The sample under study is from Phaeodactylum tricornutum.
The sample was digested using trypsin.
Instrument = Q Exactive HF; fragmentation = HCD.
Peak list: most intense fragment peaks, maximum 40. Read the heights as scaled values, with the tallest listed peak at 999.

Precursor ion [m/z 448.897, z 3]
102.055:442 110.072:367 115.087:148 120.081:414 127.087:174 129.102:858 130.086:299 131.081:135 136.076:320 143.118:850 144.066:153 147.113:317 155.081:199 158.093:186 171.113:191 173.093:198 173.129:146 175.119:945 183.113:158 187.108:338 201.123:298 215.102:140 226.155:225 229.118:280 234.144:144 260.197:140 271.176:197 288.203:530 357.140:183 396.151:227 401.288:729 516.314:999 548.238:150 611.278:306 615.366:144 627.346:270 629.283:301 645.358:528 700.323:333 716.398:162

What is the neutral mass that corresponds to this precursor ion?
Using (m/z − 1.00728) × 3, the mass is 1343.669 Da.

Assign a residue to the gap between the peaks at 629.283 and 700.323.
Difference 71.040, in line with alanine (A) (residue mass 71.037).

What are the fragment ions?
| m/z | ion |
|---|---|
| 175.119 | y1+ +R |
| 288.203 | y2+ +L |
| 401.288 | y3+ +L |
| 516.314 | y4+ +D |
| 645.358 | y5+ +E |
| 716.398 | y6+ +A |
| 226.155 | b2+ +KP |
| 629.283 | b7+ |
| 700.323 | b8+ +A |
| 158.093 | y1-NH3+ |
| 271.176 | y2-NH3+ |
| 627.346 | y5-H2O+ |
| 611.278 | b7-H2O+ |
| 127.087 | internal PG-CO |
| 155.081 | internal PG |
| 201.123 | internal DL-CO |
| 229.118 | internal DL |
| 357.140 | internal PGSN(+0.98) |
| 102.055 | Imm-E |

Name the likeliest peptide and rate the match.
KPGSN(+0.98)GSAEDLLR
Estimated confidence: probable, 90%
Not ruled out: nothing close

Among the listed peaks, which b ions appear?
b2, b7 and b8.

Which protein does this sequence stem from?
fructose-bisphosphatase (PTTT1_LOCUS35814, A0A8J9X667), residues 130 to 142.

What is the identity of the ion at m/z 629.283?
What appears at m/z 629.283 is b7+, namely the first 7 residues (KPGSNGS), charge 1+.